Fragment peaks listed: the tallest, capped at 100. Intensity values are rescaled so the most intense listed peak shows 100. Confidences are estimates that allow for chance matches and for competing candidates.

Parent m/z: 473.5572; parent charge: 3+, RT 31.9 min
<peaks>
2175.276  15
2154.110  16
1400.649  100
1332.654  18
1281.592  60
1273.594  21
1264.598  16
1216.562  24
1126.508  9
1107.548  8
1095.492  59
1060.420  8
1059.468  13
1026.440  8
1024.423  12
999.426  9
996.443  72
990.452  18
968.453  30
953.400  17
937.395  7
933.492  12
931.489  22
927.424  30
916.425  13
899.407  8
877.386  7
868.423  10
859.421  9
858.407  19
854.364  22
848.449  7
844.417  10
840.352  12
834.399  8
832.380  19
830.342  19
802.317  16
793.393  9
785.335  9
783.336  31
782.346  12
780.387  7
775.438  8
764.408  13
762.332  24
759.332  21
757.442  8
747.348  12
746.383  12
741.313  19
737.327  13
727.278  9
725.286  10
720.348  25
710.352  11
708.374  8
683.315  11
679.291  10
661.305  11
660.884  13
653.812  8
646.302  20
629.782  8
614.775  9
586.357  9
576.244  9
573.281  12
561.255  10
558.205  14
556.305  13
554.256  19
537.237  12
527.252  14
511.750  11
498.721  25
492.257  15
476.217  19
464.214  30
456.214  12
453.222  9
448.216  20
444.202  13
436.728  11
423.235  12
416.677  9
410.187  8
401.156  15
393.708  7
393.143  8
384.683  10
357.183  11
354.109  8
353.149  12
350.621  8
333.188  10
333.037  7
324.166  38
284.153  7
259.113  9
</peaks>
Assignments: {"b6++": 284.153, "b4": 423.235, "b10++": 464.214, "y4": 492.257, "y10++": 498.721, "y12-NH3++": 576.244, "b10": 927.424, "y10": 996.443, "y13-NH3": 1264.598, "y13": 1281.592}
Top candidate: HITASGGSESGYPR (low) or GGRGGGRGGMGSAGER (very low)
The fragments do not clearly separate these candidates.
Observed mass: 1417.650 Da

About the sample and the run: Source species: Homo sapiens. The study examines protein persulfidation and total proteome changes in esophageal epithelium across healthy squamous, reflux-exposed (GERD) and metaplastic (Barrett's esophagus) tissue from patients. Experimental models altering hydrogen sulfide levels are also used. Sample conditions: material: esophageal biopsy. Enzymatic digestion was performed using trypsin. Instrument used: timsTOF Pro 2.